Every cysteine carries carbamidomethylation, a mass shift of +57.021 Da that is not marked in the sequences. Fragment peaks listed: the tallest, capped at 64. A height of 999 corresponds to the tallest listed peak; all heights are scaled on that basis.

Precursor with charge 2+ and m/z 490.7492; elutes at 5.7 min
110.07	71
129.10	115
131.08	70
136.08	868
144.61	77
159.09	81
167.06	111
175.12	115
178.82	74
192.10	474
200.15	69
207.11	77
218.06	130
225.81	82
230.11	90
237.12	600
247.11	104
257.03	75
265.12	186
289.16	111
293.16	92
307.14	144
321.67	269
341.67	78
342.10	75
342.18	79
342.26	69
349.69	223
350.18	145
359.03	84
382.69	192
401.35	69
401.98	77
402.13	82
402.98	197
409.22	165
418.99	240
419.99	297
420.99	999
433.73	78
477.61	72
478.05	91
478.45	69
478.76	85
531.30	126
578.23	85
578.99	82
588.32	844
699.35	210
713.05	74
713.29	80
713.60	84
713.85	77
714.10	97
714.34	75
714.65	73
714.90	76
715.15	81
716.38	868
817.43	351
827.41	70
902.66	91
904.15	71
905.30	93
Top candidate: YTQGK[GG]NR
Assignment confidence: confident, 99%
Chemical formula: C40H65N15O14; Theoretical neutral mass: 979.4835 Da; Mass error: +0.3 ppm; Explained intensity: 43%; Bond coverage: 6 of 6; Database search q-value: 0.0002; Residues whose order the peaks leave open: none
Identified fragments: y1 175.12, y2 289.16, y3 531.30, y4 588.32, y5 716.38, y6 817.43, y6++ 409.22, b2 265.12, y5-NH3 699.35, y5-NH3++ 350.18, b2-H2O 247.11, a2 237.12, internal-TQ 230.11, Imm-Y 136.08

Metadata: Species: Phaffia rhodozyma. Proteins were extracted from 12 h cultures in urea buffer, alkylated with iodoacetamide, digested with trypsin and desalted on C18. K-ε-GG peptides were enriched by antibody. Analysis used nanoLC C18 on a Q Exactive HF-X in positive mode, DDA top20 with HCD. Sample conditions: strain: CBS 6938; genotype: wild type; material: cells; time: 12 h culture; extract: K-ε-GG ubiquitin remnant peptide enrichment. The digest was prepared with trypsin. The mass spectrometer used was Q Exactive HF-X, with HCD as the fragmentation method.